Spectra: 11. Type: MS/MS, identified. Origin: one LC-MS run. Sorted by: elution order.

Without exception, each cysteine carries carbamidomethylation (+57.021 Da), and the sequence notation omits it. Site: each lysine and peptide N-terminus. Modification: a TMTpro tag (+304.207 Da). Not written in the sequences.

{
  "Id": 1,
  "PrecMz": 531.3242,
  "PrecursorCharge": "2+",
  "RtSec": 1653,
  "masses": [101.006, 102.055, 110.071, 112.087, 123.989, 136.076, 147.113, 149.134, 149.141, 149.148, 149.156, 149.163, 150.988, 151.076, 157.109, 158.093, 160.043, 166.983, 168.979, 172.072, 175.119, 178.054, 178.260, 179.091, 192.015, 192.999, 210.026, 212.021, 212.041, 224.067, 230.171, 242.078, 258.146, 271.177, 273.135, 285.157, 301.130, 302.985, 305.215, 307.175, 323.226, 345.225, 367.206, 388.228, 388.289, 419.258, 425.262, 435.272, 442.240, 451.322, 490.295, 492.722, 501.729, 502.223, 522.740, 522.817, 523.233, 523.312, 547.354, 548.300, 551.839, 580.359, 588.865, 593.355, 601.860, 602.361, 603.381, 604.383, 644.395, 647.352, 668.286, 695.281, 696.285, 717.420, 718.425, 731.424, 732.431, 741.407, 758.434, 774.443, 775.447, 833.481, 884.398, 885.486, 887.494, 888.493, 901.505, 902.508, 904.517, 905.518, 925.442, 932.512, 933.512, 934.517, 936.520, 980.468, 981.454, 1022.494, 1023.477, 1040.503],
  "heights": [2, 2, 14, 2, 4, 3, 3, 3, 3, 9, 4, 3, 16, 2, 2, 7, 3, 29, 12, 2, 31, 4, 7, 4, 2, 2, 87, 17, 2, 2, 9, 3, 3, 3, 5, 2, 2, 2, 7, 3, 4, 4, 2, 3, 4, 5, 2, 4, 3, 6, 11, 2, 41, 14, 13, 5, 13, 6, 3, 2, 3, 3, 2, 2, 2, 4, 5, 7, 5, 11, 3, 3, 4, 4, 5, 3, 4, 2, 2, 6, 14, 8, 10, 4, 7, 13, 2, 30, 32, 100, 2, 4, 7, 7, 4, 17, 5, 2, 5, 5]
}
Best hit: NALNGIR (prob. 0.90)
Annotation: 112.087 (immonium R-NH3); 157.109 (y1-H2O); 158.093 (y1-NH3); 175.119 (y1); 271.177 (y2-NH3); 305.215 (whole tag); 345.225 (y3); 419.258 (b1); 442.240 (y4-NH3); 490.295 (b2); 603.381 (b3); 717.420 (b4); 774.443 (b5)

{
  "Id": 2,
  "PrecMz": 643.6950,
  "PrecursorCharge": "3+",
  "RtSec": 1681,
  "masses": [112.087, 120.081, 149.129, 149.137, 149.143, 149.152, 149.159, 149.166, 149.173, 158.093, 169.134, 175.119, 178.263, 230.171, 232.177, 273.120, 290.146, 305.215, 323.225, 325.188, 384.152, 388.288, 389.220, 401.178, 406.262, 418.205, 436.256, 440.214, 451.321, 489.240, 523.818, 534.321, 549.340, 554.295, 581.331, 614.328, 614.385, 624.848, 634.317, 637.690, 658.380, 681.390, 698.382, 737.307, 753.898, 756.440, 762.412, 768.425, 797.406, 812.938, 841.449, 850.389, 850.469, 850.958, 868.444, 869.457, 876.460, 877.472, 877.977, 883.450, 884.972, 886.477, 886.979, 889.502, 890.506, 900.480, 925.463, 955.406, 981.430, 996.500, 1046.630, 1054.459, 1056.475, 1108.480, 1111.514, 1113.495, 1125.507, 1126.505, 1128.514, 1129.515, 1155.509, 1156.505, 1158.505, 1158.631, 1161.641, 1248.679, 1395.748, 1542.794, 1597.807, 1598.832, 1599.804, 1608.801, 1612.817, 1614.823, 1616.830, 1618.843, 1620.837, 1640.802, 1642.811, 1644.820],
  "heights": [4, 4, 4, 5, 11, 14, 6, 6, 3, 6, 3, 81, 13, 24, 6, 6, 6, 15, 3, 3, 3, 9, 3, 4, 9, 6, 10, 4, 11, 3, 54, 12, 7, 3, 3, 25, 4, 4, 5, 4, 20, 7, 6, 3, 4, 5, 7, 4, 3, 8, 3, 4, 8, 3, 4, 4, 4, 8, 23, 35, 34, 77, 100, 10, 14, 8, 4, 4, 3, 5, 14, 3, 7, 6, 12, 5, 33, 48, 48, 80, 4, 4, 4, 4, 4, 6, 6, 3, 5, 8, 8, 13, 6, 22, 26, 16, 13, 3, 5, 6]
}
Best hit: TQFSDKPVQDR (prob. 0.99)
Annotation: 112.087 (immonium R-NH3); 120.081 (immonium F); 158.093 (y1-NH3); 175.119 (y1); 273.120 (y2-NH3); 290.146 (y2); 305.215 (whole tag); 325.188 (internal-PVQ); 401.178 (y3-NH3); 406.262 (b1); 418.205 (y3); 440.214 (internal-PVQD); 523.818 (y6++); 534.321 (b2); 581.331 (y7++); 614.328 (y5); 624.848 (y8++); 637.690 (p-H2O+++); 658.380 (b6++); 681.390 (b3); 698.382 (y9++); 753.898 (y10-NH3++); 756.440 (b8++); 762.412 (y10++); 768.425 (b4); 877.977 (b10++); 883.450 (b5); 1046.630 (y6); 1248.679 (y8); 1395.748 (y9)

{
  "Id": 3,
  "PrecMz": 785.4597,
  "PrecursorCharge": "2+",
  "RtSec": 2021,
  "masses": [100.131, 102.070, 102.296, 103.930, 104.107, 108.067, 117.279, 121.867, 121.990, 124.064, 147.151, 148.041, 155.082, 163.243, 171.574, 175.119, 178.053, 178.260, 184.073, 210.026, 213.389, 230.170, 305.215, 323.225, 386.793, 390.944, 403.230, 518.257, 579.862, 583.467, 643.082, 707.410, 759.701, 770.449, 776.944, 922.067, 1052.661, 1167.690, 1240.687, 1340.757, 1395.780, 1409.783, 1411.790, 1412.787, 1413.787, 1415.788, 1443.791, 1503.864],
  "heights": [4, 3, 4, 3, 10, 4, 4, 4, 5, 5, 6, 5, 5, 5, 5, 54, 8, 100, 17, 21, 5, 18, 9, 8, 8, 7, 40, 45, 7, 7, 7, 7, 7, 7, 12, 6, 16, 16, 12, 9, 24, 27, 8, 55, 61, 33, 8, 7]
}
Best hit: LSKDDIDR (prob. 0.85) or something unlisted (prob. 0.15)
Annotation: 175.119 (y1); 305.215 (whole tag); 403.230 (y3); 518.257 (y4); 776.944 (p-NH3++); 1052.661 (b4); 1167.690 (b5)

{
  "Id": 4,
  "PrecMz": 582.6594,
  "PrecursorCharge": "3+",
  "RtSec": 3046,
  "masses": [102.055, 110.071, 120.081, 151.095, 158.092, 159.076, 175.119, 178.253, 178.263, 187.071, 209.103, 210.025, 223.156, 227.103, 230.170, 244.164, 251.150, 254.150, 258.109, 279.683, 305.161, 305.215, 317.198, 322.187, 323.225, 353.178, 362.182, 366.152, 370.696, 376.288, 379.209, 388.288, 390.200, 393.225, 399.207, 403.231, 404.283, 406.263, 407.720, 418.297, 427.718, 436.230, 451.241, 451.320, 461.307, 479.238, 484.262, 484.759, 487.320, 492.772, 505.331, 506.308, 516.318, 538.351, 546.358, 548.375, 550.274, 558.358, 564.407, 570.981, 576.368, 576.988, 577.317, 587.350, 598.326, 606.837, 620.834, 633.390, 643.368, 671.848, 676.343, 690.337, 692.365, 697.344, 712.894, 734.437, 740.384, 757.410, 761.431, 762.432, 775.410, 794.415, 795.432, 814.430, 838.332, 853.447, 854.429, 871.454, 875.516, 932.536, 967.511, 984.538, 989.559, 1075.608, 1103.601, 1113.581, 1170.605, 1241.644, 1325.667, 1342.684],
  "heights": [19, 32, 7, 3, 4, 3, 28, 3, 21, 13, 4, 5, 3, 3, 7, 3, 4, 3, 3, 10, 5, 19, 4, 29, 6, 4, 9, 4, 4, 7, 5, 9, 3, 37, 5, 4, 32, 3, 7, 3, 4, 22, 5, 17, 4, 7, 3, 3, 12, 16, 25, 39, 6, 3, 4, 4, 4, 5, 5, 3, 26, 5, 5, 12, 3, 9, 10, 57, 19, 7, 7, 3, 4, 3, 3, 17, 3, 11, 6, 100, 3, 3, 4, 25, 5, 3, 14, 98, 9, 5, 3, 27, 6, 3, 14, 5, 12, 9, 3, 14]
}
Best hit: VTAGELGGNHLAFR (prob. 0.99)
Annotation: 102.055 (immonium E); 110.071 (immonium H); 120.081 (immonium F); 158.092 (y1-NH3); 159.076 (internal-GE-CO); 175.119 (y1); 187.071 (internal-GE); 223.156 (internal-HL-CO); 251.150 (internal-HL); 258.109 (internal-AGE); 305.161 (y2-NH3); 305.215 (whole tag); 322.187 (y2); 366.152 (internal-GGNH); 370.696 (y6-NH3++); 376.288 (a1); 379.209 (y6++); 393.225 (y3); 399.207 (y7-NH3++); 404.283 (b1); 407.720 (y7++); 427.718 (y8-NH3++); 436.230 (y8++); 484.262 (y9-NH3++); 484.759 (y9-NH3++ isotope); 487.320 (b2-H2O); 492.772 (y9++); 505.331 (b2); 506.308 (y4); 548.375 (a3); 558.358 (b3-H2O); 576.368 (b3); 576.988 (p-NH3+++); 577.317 (p-NH3+++ isotope); 620.834 (b10++); 633.390 (b4); 643.368 (y5); 671.848 (y13++); 712.894 (b12++); 734.437 (a5); 740.384 (y6-NH3); 757.410 (y6); 762.432 (b5); 814.430 (y7); 854.429 (y8-NH3); 871.454 (y8); 875.516 (b6); 932.536 (b7); 967.511 (y9-NH3); 984.538 (y9); 989.559 (b8); 1075.608 (a9); 1103.601 (b9); 1113.581 (y10); 1170.605 (y11); 1241.644 (y12); 1325.667 (y13-NH3); 1342.684 (y13)

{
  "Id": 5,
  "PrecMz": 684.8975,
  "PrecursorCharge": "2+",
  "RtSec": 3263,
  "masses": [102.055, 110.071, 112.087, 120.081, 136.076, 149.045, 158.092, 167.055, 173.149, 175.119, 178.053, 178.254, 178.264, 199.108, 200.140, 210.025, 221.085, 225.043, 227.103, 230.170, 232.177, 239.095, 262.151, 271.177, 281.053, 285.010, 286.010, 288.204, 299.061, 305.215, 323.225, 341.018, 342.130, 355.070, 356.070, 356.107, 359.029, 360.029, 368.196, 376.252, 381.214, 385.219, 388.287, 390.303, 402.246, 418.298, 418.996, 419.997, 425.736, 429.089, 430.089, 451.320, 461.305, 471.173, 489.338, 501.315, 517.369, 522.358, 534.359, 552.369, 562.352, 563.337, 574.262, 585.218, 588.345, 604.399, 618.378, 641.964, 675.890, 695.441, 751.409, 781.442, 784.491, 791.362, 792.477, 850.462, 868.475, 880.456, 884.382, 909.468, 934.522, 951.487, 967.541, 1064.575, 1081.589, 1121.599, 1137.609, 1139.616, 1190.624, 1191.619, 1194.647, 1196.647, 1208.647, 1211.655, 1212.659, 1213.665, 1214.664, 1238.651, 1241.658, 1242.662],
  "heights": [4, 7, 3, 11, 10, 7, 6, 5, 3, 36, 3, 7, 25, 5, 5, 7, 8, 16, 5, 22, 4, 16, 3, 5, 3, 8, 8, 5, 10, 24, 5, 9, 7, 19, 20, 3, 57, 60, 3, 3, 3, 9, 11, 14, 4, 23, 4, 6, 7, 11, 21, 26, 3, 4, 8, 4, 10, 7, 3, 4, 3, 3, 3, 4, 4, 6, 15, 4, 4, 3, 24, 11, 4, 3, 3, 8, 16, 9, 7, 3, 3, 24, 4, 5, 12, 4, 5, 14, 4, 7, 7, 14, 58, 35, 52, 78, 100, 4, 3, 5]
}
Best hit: LAEYSVNIR (prob. 0.99)
Annotation: 102.055 (immonium E); 112.087 (immonium R-NH3); 136.076 (immonium Y); 158.092 (y1-NH3); 175.119 (y1); 271.177 (y2-NH3); 288.204 (y2); 305.215 (whole tag); 385.219 (y3-NH3); 390.303 (a1); 402.246 (y3); 418.298 (b1); 489.338 (b2); 501.315 (y4); 588.345 (y5); 618.378 (b3); 675.890 (p-H2O++); 751.409 (y6); 781.442 (b4); 850.462 (b5-H2O); 868.475 (b5); 880.456 (y7); 951.487 (y8); 967.541 (b6); 1081.589 (b7)

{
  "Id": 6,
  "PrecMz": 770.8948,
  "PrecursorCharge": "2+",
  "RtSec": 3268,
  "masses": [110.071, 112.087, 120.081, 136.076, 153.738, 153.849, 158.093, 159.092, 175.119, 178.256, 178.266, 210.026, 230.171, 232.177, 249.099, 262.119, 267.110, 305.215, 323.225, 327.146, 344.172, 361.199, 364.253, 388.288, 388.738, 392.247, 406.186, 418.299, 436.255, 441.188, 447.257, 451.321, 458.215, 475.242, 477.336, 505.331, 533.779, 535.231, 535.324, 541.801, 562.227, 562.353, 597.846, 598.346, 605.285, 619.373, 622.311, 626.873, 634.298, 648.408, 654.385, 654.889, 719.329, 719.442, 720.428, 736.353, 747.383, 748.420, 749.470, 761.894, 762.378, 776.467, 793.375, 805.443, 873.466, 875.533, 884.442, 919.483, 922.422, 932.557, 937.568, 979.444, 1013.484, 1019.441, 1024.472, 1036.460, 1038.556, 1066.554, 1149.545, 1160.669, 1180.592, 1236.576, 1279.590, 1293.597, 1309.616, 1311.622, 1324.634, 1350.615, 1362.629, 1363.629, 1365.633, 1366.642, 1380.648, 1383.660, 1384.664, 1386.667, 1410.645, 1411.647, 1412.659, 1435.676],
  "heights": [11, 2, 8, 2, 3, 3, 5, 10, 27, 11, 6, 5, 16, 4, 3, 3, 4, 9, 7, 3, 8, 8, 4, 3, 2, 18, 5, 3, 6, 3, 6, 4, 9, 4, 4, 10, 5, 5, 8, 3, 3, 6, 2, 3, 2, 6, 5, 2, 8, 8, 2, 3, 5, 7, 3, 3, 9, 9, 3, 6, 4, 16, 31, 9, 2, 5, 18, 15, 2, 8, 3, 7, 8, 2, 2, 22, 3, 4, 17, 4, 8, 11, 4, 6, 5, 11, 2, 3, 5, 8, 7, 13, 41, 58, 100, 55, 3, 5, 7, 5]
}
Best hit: SLGGEGNFNWR (prob. 0.99)
Annotation: 112.087 (immonium R-NH3); 120.081 (immonium F); 158.093 (y1-NH3); 159.092 (immonium W); 175.119 (y1); 305.215 (whole tag); 344.172 (y2-NH3); 361.199 (y2); 364.253 (a1); 392.247 (b1); 458.215 (y3-NH3); 475.242 (y3); 477.336 (a2); 505.331 (b2); 562.353 (b3); 605.285 (y4-NH3); 619.373 (b4); 622.311 (y4); 719.329 (y5-NH3); 720.428 (a5); 736.353 (y5); 748.420 (b5); 761.894 (p-H2O++); 762.378 (p-NH3++); 793.375 (y6); 805.443 (b6); 919.483 (b7); 922.422 (y7); 979.444 (y8); 1019.441 (y9-NH3); 1036.460 (y9); 1038.556 (a8); 1066.554 (b8); 1149.545 (y10); 1180.592 (b9)

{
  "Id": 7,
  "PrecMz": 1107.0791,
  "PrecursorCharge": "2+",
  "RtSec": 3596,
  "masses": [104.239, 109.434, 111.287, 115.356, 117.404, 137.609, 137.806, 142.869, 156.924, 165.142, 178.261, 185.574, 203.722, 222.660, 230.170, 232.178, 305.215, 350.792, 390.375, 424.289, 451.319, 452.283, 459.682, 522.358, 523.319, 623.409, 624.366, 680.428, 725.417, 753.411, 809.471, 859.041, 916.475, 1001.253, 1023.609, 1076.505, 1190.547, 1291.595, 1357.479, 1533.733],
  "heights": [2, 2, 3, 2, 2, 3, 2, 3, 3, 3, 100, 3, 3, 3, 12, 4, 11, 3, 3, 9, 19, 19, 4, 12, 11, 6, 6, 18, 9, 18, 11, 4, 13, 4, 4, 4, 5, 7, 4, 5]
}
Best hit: FATEYCNTIEGTAK (prob. 0.99)
Annotation: 305.215 (whole tag); 424.289 (a1); 451.319 (y1); 452.283 (b1); 522.358 (y2); 523.319 (b2); 623.409 (y3); 624.366 (b3); 680.428 (y4); 725.417 (a4); 753.411 (b4); 809.471 (y5); 916.475 (b5); 1023.609 (y7); 1076.505 (b6); 1190.547 (b7); 1291.595 (b8); 1533.733 (b10)

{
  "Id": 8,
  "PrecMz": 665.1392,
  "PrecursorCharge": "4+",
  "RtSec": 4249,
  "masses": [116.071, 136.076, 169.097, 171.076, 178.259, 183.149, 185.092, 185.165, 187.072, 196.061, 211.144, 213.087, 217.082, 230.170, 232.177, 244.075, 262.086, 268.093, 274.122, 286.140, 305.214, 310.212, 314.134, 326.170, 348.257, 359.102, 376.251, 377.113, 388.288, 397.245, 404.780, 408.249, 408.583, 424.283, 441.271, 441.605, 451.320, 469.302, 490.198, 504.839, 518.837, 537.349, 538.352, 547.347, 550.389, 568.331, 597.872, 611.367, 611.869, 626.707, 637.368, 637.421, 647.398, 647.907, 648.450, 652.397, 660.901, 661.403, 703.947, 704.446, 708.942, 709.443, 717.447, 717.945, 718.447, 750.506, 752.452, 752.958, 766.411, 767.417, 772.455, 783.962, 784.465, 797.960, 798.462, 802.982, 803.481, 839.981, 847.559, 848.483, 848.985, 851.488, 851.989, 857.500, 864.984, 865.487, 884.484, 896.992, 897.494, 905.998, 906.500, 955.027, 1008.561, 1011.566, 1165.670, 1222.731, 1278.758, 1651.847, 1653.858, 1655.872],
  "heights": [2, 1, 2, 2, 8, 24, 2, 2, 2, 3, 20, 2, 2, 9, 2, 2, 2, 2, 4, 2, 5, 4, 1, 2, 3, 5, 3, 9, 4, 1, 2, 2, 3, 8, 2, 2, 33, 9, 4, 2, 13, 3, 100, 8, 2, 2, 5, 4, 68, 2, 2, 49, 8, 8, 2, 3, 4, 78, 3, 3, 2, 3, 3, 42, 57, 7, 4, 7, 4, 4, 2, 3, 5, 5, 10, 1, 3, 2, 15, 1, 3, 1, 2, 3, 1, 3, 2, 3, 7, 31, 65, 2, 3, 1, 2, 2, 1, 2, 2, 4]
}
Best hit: AKEVGEVLCTDPLVSK (prob. 0.99)
Annotation: 183.149 (internal-PL-CO); 185.092 (internal-DP-CO); 187.072 (internal-GE); 211.144 (internal-PL); 213.087 (internal-DP); 217.082 (internal-TD); 244.075 (internal-CT-H2O); 262.086 (internal-CT); 274.122 (internal-LC); 286.140 (internal-EVG); 305.214 (whole tag); 310.212 (y3-H2O++); 314.134 (internal-TDP); 326.170 (internal-DPL); 348.257 (a1); 359.102 (internal-CTD-H2O); 376.251 (b1); 377.113 (internal-CTD); 397.245 (internal-PLVS); 404.780 (b2++); 424.283 (y5++); 451.320 (y1); 469.302 (b3++); 490.198 (internal-LCTD); 518.837 (b4++); 538.352 (y2); 547.347 (b5++); 611.869 (b6++); 637.421 (y3); 652.397 (b7-H2O++); 661.403 (b7++); 708.942 (b8-H2O++); 709.443 (b8-H2O++ isotope); 717.945 (b8++); 718.447 (internal-KEVG); 750.506 (y4); 797.960 (b9++); 798.462 (b9++ isotope); 847.559 (y5); 848.483 (b10++); 896.992 (b11-H2O++); 905.998 (b11++); 906.500 (b11++ isotope); 1222.731 (b6)

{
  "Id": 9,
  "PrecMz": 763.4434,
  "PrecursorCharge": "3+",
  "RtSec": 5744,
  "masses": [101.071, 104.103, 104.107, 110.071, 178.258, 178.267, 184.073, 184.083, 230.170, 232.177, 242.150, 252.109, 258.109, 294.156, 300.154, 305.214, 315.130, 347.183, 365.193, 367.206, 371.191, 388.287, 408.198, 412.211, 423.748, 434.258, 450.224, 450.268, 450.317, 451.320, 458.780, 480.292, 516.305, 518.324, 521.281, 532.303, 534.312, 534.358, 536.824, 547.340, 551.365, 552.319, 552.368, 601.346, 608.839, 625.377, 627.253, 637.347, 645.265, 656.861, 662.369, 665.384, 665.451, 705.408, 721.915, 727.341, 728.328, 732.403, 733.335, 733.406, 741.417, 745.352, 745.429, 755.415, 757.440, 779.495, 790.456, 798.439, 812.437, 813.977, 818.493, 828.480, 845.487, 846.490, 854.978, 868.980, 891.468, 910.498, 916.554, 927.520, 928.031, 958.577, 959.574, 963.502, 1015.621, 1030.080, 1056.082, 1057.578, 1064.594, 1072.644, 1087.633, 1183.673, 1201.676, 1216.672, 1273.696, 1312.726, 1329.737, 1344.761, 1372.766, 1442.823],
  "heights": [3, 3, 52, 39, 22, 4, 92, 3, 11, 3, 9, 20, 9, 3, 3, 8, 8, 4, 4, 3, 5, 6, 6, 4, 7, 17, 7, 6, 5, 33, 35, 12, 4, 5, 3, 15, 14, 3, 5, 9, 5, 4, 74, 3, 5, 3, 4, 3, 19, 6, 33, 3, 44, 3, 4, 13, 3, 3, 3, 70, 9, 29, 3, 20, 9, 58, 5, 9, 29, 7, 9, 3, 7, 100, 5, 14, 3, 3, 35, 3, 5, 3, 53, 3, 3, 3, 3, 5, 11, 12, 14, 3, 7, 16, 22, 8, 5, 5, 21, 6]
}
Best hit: ELDAIIQEGVHNITK (prob. 0.99)
Annotation: 101.071 (immonium Q); 110.071 (immonium H); 242.150 (internal-IQ); 252.109 (internal-HN); 258.109 (internal-QE); 294.156 (internal-GVH); 300.154 (internal-LDA); 305.214 (whole tag); 315.130 (internal-QEG); 365.193 (internal-HNI); 371.191 (internal-IQE); 408.198 (internal-GVHN); 434.258 (b1); 450.268 (y5-NH3++); 451.320 (y1); 458.780 (y5++); 534.358 (y2-H2O); 536.824 (y7++); 547.340 (b2); 552.368 (y2); 601.346 (y8++); 656.861 (y9-NH3++); 662.369 (b3); 665.451 (y3); 705.408 (a4); 721.915 (y10++); 733.406 (b4); 755.415 (b11++); 757.440 (p-H2O+++); 779.495 (y4); 812.437 (b12++); 813.977 (y12++); 818.493 (a5); 828.480 (b5-H2O); 846.490 (b5); 868.980 (b13++); 910.498 (b14-H2O++); 916.554 (y5); 928.031 (y14++); 959.574 (b6); 1015.621 (y6); 1072.644 (y7); 1087.633 (b7); 1183.673 (y8-H2O); 1201.676 (y8); 1216.672 (b8); 1273.696 (b9); 1312.726 (y9-NH3); 1329.737 (y9); 1344.761 (a10); 1372.766 (b10); 1442.823 (y10)

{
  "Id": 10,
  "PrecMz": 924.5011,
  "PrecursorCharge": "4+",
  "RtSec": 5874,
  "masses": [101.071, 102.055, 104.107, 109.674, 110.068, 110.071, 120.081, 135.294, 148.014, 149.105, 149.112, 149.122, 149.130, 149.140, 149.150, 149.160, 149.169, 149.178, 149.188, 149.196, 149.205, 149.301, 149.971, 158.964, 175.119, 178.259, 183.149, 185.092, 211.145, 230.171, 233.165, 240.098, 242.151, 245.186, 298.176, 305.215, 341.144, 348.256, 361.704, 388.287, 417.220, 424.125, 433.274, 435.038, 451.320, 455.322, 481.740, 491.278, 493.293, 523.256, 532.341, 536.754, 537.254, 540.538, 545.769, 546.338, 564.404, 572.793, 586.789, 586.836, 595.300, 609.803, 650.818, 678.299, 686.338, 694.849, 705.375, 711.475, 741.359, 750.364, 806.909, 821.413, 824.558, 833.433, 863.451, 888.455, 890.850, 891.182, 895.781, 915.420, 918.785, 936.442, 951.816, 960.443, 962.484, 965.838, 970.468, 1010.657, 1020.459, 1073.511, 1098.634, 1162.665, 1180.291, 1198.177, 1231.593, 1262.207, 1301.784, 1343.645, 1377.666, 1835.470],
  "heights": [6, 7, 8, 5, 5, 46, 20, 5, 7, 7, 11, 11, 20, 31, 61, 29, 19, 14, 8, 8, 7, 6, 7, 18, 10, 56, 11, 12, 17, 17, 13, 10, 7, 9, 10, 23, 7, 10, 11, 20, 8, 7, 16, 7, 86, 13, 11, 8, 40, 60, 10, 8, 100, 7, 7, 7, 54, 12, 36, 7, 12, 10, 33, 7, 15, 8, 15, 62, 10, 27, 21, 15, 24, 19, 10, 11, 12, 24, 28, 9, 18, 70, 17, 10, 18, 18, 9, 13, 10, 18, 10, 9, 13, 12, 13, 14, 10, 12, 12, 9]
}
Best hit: QVCEDHVQAQILPFREDSLDSVLFLK (prob. 0.99)
Annotation: 101.071 (immonium Q); 102.055 (immonium E); 110.071 (immonium H); 120.081 (immonium F); 183.149 (internal-LP-CO); 211.145 (internal-LP); 242.151 (internal-QI); 305.215 (whole tag); 433.274 (b1); 451.320 (y1); 532.341 (b2); 537.254 (b6++); 564.404 (y2); 586.789 (b7++); 650.818 (b8++); 686.338 (b9++); 711.475 (y3); 741.359 (b10-H2O++); 750.364 (b10++); 806.909 (b11++); 821.413 (b4); 824.558 (y4); 863.451 (b12++); 895.781 (b20+++); 936.442 (b5); 1010.657 (y6); 1098.634 (y16++); 1162.665 (y17++); 1198.177 (y18++); 1262.207 (y19++)

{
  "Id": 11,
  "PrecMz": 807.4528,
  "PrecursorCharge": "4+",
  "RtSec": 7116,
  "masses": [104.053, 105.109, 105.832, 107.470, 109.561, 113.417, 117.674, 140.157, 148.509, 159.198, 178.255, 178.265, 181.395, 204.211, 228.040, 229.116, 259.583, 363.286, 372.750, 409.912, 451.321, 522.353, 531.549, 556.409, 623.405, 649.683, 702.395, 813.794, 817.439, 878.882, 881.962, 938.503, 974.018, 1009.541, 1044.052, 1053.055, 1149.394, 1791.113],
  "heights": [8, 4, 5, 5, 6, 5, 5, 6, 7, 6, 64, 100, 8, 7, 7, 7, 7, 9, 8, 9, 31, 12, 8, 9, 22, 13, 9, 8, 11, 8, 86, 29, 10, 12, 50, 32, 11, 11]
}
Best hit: ITQETIRQETEEIAASMVVVATAK (prob. 0.90)
Annotation: 104.053 (immonium M); 451.321 (y1); 522.353 (y2); 623.405 (y3); 702.395 (b9++); 817.439 (b11++); 881.962 (b12++); 938.503 (b13++); 974.018 (b14++); 1009.541 (b15++); 1044.052 (b16-H2O++); 1053.055 (b16++)

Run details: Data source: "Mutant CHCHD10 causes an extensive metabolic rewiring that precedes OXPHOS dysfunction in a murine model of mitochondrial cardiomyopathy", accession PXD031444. Sample organism: Mus musculus. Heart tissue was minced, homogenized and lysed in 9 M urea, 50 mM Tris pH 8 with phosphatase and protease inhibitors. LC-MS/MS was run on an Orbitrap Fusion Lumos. Experimental condition: material: heart. Enzyme used for proteolysis: trypsin. Spectra from Orbitrap Fusion Lumos, fragmentation method HCD.